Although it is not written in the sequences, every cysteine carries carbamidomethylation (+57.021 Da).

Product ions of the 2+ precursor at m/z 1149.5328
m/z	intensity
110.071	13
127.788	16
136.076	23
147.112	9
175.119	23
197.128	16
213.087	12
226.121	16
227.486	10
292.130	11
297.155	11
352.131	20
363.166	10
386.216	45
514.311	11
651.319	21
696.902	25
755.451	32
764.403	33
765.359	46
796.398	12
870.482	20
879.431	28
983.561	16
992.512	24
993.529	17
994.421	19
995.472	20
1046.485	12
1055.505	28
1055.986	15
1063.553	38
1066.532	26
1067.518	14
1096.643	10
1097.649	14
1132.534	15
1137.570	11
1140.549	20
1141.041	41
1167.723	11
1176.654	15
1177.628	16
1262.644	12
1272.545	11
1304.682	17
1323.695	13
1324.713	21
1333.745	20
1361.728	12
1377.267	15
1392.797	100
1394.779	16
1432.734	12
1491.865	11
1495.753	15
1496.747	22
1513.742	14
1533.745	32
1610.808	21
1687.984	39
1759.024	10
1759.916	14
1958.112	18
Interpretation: STPDGTEN[Deamidated]GDFLALDLGGTNFR
Estimated probability: 0.80
Runners-up: STPDGTENGDFLALDLGGTNFR selected as M+1 0.05
The extra dalton could be deamidation or an isotope peak.
Measured neutral mass: 2297.051 Da
Labelled peaks, assuming the first:
- y1, 175.12
- y6, 651.32
- y7, 764.40
- y8, 879.43
- y9, 992.51
- y10, 1063.55
- y11, 1176.65
- y12, 1323.70
- y14, 1495.75
- y20²⁺, 1055.51
- y20-H2O²⁺, 1046.49
- internal TNF, 363.17
- y14+i, 1496.75

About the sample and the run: Sample: Bos taurus. Experimental condition: strain: Holstein; material: rumen epithelium. Protease: trypsin. Instrument and fragmentation method: Q Exactive HF, HCD.